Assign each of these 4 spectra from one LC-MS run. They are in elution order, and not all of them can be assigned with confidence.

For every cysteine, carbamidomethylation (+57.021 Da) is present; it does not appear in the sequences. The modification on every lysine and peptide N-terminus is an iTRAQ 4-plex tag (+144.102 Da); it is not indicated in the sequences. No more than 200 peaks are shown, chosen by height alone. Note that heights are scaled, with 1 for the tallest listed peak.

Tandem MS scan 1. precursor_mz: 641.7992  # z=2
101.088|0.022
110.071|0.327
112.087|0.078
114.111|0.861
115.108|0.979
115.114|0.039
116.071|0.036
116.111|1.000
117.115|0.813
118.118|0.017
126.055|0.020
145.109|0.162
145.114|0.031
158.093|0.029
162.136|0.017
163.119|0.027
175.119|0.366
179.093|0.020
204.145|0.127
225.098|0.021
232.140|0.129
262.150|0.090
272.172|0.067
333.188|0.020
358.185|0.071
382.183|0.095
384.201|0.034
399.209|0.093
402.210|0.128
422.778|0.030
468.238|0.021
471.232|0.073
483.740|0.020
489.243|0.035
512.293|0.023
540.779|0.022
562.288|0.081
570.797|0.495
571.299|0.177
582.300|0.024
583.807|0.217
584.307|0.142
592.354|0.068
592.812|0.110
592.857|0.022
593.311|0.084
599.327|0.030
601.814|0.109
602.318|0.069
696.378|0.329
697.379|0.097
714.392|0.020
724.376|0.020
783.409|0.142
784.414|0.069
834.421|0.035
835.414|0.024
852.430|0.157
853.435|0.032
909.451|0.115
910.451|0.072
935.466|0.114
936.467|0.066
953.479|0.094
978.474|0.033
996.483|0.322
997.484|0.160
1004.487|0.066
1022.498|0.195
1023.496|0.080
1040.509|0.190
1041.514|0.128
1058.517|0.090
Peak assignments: 175.119 = y1, 262.150 = y2, 399.209 = y3, 512.293 = y4, 599.327 = y5, 696.378 = y6, 783.409 = y7, 232.140 = b1, 333.188 = b2, 158.093 = y1-NH3, 382.183 = y3-NH3, 582.300 = y5-NH3, 852.430 = y8-H3PO4, 953.479 = y9-H3PO4, 402.210 = b3-H3PO4, 489.243 = b4-H3PO4, 204.145 = a1, 592.812 = parent-H3PO4^2+, 225.098 = int. HS, 110.071 = immonium H, 112.087 = immonium R-NH3, 145.109 = intact tag, 114.111 = tag reporter, 115.108 = tag reporter, 115.114 = tag reporter, 116.111 = tag reporter, 117.115 = tag reporter, 118.118 = tag reporter iso1, 593.311 = parent-H3PO4^2+ iso1, 697.379 = y6 iso1, 784.414 = y7 iso1, 853.435 = y8-H3PO4 iso1
Top candidate: STS[Phospho]SPSLHSR
Estimated confidence: high
Other candidates: STSS[Phospho]PSLHSR (very low)
Modifications: phosphorylation on S3 | Taxon: Mus musculus

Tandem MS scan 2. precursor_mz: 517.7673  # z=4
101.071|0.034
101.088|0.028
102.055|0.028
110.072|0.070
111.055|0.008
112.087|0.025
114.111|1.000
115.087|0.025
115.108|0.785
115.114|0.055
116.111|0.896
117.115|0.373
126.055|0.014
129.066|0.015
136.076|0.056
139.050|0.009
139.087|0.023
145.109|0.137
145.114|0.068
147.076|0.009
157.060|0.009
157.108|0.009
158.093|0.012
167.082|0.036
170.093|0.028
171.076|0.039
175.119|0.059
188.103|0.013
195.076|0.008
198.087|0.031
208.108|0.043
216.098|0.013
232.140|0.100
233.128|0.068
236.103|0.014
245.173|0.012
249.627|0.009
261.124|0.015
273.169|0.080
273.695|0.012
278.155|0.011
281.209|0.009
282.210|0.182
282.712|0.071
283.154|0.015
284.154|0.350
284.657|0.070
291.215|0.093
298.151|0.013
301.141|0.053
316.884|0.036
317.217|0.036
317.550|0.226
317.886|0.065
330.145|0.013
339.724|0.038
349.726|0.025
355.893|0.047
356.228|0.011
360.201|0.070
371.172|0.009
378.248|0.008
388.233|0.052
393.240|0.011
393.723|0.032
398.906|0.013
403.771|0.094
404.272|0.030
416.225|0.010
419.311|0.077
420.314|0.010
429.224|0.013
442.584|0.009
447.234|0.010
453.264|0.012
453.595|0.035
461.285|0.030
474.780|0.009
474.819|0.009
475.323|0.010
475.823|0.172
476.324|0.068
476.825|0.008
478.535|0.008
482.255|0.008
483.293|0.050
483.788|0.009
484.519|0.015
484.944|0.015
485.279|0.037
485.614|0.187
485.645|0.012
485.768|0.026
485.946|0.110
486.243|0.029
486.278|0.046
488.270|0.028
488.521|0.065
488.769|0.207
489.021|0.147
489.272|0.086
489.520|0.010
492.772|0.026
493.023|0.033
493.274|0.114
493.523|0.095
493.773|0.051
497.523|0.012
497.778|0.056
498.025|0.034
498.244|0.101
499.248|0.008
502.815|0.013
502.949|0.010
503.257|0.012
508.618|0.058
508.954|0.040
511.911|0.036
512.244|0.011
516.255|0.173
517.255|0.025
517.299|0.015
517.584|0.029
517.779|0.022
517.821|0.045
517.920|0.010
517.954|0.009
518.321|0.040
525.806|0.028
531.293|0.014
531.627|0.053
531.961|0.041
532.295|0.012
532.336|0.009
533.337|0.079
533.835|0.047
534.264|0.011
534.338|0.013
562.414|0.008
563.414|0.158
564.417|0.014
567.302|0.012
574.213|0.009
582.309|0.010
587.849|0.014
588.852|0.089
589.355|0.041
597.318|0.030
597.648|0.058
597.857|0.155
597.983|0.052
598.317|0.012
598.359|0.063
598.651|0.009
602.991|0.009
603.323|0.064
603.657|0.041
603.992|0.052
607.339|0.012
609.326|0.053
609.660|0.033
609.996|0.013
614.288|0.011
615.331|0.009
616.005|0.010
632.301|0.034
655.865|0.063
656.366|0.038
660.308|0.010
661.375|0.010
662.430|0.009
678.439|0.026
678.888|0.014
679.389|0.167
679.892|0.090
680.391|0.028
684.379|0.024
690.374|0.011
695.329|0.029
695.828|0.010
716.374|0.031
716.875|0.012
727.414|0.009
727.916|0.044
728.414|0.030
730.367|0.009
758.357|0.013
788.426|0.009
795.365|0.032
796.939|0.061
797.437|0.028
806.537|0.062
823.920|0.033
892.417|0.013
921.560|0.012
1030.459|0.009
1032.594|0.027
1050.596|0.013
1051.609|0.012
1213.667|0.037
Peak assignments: 291.215 = y1, 563.414 = y2, 282.210 = y2^2+, 678.439 = y3, 339.724 = y3^2+, 475.823 = y4^2+, 317.550 = y4^3+, 533.337 = y5^2+, 355.893 = y5^3+, 597.857 = y6^2+, 398.906 = y6^3+, 679.389 = y7^2+, 453.264 = y7^3+, 727.916 = y8^2+, 485.614 = y8^3+, 273.169 = b1, 360.201 = b2, 447.234 = b3, 273.695 = y2-NH3^2+, 588.852 = y6-H2O^2+, 429.224 = b3-H2O, 245.173 = a1, 493.274 = parent-H3PO4^4+, 503.257 = int. DKD, 632.301 = int. EDKD, 892.417 = int. PYEDKD, 101.071 = immonium Q, 102.055 = immonium E, 136.076 = immonium Y, 145.109 = intact tag, 114.111 = tag reporter, 115.108 = tag reporter, 115.114 = tag reporter, 116.111 = tag reporter, 117.115 = tag reporter, 282.712 = y2^2+ iso1, 317.886 = y4^3+ iso1, 356.228 = y5^3+ iso1, 476.324 = y4^2+ iso1, 476.825 = y4^2+ iso2, 485.946 = y8^3+ iso1, 486.278 = y8^3+ iso2, 493.523 = parent-H3PO4^4+ iso1, 493.773 = parent-H3PO4^4+ iso2, 533.835 = y5^2+ iso1, 534.338 = y5^2+ iso2, 564.417 = y2 iso1, 589.355 = y6-H2O^2+ iso1, 598.359 = y6^2+ iso1, 679.892 = y7^2+ iso1, 680.391 = y7^2+ iso2, 728.414 = y8^2+ iso1
Top candidate: QSSS[Phospho]PYEDKDKK
Estimated confidence: low
Other candidates: QSS[Phospho]SPYEDKDKK (very low)
Taxon: Mus musculus

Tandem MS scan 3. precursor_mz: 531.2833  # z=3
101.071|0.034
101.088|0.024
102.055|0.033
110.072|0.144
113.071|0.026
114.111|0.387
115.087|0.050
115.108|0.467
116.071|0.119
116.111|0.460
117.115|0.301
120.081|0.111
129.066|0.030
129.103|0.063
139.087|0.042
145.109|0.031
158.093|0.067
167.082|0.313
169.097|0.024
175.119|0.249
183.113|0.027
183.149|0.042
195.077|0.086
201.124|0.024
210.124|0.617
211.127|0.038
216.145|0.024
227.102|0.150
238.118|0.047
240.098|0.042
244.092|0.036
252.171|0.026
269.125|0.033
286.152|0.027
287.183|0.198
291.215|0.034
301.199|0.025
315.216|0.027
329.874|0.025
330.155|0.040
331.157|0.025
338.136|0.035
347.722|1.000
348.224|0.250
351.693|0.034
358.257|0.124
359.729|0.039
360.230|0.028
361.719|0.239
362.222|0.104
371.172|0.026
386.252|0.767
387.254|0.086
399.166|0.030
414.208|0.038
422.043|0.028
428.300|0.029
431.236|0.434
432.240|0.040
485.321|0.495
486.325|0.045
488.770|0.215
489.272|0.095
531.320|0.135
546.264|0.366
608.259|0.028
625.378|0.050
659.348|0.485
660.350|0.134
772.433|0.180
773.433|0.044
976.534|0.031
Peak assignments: 175.119 = y1, 431.236 = y3, 546.264 = y4, 659.348 = y5, 772.433 = y6, 216.145 = b1, 287.183 = b2, 386.252 = b3, 485.321 = b4, 158.093 = y1-NH3, 286.152 = y2-NH3, 414.208 = y3-NH3, 625.378 = b6-H3PO4, 358.257 = a3, 244.092 = int. DQ, 101.071 = immonium Q, 145.109 = intact tag, 114.111 = tag reporter, 115.108 = tag reporter, 116.111 = tag reporter, 117.115 = tag reporter, 387.254 = b3 iso1, 432.240 = y3 iso1, 486.325 = b4 iso1, 660.350 = y5 iso1, 773.433 = y6 iso1
Top candidate: AAVVAS[Phospho]PLLDQQR
Estimated confidence: very high
Modifications: phosphorylation on S6 | Taxon: Mus musculus

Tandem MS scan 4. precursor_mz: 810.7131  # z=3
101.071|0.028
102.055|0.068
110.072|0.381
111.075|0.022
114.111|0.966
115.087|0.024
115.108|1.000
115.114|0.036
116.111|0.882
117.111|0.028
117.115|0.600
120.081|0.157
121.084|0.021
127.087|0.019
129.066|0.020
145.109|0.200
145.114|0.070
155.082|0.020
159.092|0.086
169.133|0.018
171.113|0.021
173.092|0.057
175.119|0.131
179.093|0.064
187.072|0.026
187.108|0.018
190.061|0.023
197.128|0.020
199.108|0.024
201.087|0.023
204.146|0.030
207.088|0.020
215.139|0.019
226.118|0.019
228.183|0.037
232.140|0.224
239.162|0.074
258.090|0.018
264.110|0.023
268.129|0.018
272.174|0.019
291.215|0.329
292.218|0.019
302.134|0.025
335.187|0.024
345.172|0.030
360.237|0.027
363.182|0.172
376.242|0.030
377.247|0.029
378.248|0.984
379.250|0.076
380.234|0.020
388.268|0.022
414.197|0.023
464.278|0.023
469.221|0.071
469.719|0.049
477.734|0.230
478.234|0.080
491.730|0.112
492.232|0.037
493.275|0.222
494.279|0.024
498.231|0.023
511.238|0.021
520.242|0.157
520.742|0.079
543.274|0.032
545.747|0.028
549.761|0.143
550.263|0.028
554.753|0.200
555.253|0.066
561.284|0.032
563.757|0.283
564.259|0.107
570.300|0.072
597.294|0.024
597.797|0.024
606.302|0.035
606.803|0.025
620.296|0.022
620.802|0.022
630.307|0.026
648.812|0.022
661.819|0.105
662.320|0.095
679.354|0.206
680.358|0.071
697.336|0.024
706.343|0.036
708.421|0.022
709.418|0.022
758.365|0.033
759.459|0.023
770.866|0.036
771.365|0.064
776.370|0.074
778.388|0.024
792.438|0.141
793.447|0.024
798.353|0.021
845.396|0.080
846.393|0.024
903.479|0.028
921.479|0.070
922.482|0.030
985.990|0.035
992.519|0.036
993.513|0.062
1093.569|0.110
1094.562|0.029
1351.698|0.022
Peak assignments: 291.215 = y1, 378.248 = y2, 493.275 = y3, 679.354 = y4, 792.438 = y5, 921.479 = y6, 992.519 = y7, 1093.569 = y8, 232.140 = b1, 363.182 = b2, 561.284 = b4, 776.370 = b6, 360.237 = y2-H2O, 903.479 = y6-H2O, 345.172 = b2-H2O, 543.274 = b4-H2O, 630.307 = b5-H2O, 758.365 = b6-H2O, 845.396 = b7-H3PO4, 491.730 = b8-H3PO4^2+, 520.242 = b9-H3PO4^2+, 563.757 = b10-H3PO4^2+, 620.296 = b11-H3PO4^2+, 706.343 = b13-H3PO4^2+, 770.866 = b14-H3PO4^2+, 204.146 = a1, 335.187 = a2, 155.082 = int. TA-H2O, 171.113 = int. PT-CO, 173.092 = int. TA, 197.128 = int. LT-H2O, 199.108 = int. PT, 201.087 = int. AE, 215.139 = int. LT, 302.134 = int. TAE, 414.197 = int. PTSQ, 101.071 = immonium Q, 102.055 = immonium E, 110.072 = immonium H, 159.092 = immonium W, 145.109 = intact tag, 114.111 = tag reporter, 115.108 = tag reporter, 115.114 = tag reporter, 116.111 = tag reporter, 117.111 = tag reporter, 117.115 = tag reporter, 111.075 = immonium H iso1, 292.218 = y1 iso1, 379.250 = y2 iso1, 492.232 = b8-H3PO4^2+ iso1, 494.279 = y3 iso1, 520.742 = b9-H3PO4^2+ iso1, 564.259 = b10-H3PO4^2+ iso1, 620.802 = b11-H3PO4^2+ iso1, 680.358 = y4 iso1, 771.365 = b14-H3PO4^2+ iso1, 793.447 = y5 iso1, 846.393 = b7-H3PO4 iso1, 922.482 = y6 iso1
Top candidate: SMPTSQS[Phospho]HGSLTAELWDSK
Estimated confidence: high
Other candidates: SMPTS[Phospho]QSHGSLTAELWDSK (very low)
Modifications: phosphorylation on S7 | Taxon: Mus musculus

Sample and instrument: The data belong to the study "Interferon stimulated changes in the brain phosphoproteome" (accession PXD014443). Sample origin: Mus musculus. Sample conditions: material: primary astrocytes; extract: singly phosphorylated peptides; fraction: 2. Peptides were generated by digestion with trypsin. Data acquired on Q Exactive.